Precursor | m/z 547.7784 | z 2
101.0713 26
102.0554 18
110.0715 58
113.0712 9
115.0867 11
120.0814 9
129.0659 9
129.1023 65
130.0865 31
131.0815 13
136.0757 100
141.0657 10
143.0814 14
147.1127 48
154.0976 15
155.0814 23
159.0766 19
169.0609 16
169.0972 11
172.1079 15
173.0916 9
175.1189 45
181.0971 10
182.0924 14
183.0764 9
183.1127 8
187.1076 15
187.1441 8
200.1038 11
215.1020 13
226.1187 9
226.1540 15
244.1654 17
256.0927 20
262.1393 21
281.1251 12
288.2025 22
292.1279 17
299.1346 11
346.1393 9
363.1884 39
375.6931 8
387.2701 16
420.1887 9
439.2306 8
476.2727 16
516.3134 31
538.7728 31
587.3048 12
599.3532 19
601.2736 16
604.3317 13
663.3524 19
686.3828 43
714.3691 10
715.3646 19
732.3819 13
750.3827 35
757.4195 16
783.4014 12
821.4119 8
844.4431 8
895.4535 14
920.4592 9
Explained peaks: {"a1": 101.0713, "y1-H2O": 129.1023, "y1-NH3": 130.0865, "imm. Y": 136.0757, "y1": 147.1127, "a2": 172.1079, "b2-H2O": 182.0924, "b2-NH3": 183.0764, "b2": 200.1038, "y2": 262.1393, "b3-NH3": 346.1393, "y3": 363.1884, "int YQQ": 420.1887, "y4": 476.2727, "precursor-H2O++": 538.7728, "y5-NH3": 587.3048, "b5-H2O": 601.2736, "y5": 604.3317, "y6-NH3": 715.3646, "y7": 895.4535}
Possible peptides:
* QAYQQITDK 99%
PTMs: none
Chemical formula: C47H75N13O17
Explained intensity: 42%
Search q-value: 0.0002
Protein's organism: Drosophila melanogaster
Order not shown by the fragments: Q1-A2, Y3-Q4

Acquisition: Source organism: Drosophila melanogaster. Proteins were digested with trypsin. Note that the data were acquired on Q Exactive with HCD fragmentation.